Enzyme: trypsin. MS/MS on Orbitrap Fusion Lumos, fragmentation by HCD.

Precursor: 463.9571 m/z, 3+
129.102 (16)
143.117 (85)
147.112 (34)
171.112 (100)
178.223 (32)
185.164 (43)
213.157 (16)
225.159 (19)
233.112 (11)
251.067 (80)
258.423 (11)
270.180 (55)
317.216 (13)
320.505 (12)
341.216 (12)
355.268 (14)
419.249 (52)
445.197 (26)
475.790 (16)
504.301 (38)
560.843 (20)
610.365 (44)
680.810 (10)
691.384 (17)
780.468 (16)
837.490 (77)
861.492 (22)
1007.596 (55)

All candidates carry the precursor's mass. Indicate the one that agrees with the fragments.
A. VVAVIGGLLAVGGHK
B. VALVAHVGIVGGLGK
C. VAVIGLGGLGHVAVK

C
Counting the matched b and y ions gives 3 for A, 5 for B and 12 for C.

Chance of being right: 99%
Interpreted peaks: y1 (147.11), y3 (317.22), y6 (610.37), y8 (780.47), y9 (837.49), y9^2+ (419.25), y10^2+ (475.79), y11 (1007.60), y11^2+ (504.30), y12^2+ (560.84), b2 (171.11), b3 (270.18), y1-18 (129.10), a2 (143.12), internal-VI-28 (185.16), internal-VI (213.16), internal-AVIG (341.22)